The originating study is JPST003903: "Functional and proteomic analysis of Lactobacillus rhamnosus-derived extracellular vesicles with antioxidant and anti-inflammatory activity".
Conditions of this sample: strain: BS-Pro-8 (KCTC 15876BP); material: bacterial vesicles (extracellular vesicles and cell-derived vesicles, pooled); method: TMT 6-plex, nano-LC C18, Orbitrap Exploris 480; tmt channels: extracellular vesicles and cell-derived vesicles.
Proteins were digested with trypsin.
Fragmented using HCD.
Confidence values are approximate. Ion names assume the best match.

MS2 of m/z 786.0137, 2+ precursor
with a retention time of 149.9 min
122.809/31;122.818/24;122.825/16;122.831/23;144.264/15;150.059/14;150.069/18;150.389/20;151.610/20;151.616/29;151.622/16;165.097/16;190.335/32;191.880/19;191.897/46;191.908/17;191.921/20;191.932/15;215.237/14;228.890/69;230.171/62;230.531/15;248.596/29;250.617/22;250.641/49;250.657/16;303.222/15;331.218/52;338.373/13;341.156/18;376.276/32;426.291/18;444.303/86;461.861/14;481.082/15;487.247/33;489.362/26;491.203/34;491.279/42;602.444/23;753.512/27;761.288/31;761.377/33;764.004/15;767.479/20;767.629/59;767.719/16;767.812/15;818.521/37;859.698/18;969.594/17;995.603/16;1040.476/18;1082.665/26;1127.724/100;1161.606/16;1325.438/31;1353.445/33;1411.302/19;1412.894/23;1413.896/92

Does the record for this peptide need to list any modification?
Yes: a TMT 6/10/11-plex tag on the N-terminus and a TMT 6/10/11-plex tag on K10.

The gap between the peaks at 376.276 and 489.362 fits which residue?
Difference 113.086, in line with leucine or isoleucine (L/I) (residue mass 113.084).

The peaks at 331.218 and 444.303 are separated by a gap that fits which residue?
The peaks are 113.085 apart, matching leucine or isoleucine (L/I) with residue mass 113.084.

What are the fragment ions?
376.276 = y1, 489.362 = y2, 602.444 = y3, 818.521 = y5, 1127.724 = y8, 331.218 = b1, 444.303 = b2, 753.512 = b5, 969.594 = b7, 1082.665 = b8, 426.291 = b2-H2O, 303.222 = a1, 230.171 = intact tag

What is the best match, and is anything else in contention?
1. [TMT6plex]-TLPLVSELLK[TMT6plex] (confidence 99%)

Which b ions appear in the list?
b1, b2, b5, b7 and b8.

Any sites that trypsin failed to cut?
None.